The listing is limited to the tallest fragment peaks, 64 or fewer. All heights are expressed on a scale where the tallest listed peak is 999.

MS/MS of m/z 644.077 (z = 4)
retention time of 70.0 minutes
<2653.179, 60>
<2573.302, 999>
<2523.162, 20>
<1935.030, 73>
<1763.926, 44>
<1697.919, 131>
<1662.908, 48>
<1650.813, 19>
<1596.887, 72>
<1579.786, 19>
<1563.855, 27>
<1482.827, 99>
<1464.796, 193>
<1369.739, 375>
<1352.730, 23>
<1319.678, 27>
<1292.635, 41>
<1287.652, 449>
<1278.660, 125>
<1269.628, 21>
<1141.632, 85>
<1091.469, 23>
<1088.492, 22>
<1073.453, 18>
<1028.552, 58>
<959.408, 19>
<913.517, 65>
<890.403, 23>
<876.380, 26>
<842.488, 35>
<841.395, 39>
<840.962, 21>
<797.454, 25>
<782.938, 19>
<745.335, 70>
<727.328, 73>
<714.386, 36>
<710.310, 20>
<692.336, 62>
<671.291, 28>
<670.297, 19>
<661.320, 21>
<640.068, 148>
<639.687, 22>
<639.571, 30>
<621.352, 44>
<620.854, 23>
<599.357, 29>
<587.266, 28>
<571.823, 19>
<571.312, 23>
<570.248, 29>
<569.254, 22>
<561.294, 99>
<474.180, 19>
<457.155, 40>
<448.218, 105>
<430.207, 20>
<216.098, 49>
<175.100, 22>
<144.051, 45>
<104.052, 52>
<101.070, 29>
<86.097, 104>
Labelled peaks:
y(6) 599.357
y(7) 714.386
y(8) 842.488
y(9) 913.517
y(10) 1028.552
y(11) 1141.632
y(11)++ 571.312
y(12)++ 620.854
y(13) 1369.739
y(14) 1482.827
y(15) 1596.887
y(16) 1697.919
b(4) 474.180
b(5) 587.266
b(7) 745.335
b(8) 876.380
b(10) 1091.469
y(13)-NH3 1352.730
y(14)-H2O 1464.796
y(16)-NH3++ 840.962
b(4)-NH3 457.155
b(5)-H2O 569.254
b(5)-NH3 570.248
b(6)-H2O 670.297
b(6)-NH3 671.291
b(7)-H2O 727.328
b(9)-H2O 959.408
b(10)-H2O 1073.453
a(1) 101.070
parent-H2O++++ 639.571
parent 2573.302
internal-TN 216.098
L/I immonium 86.097
M immonium 104.052
Peptide matches:
1) QTDELTGMTNIEVLDAKDRPAAGK [0.99]
Mods: none
Matched intensity: 63%
Cleavages seen: 14 of 23
From protein: DNA-directed RNA polymerase subunit beta' (rpoC, Q3K5Y2)
Location: 1049-1072
Protein's organism: Pseudomonas fluorescens
Observed mass: 2572.279 Da

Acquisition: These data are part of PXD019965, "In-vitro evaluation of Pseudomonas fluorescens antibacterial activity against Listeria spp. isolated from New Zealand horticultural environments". Material from Pseudomonas fluorescens was analysed. Sample conditions: material: cells; medium: BHI broth; time: 24 h growth; extract: whole-cell lysate, tryptic digest. Protease: trypsin. Measurements were performed with TripleTOF 6600 as the instrument.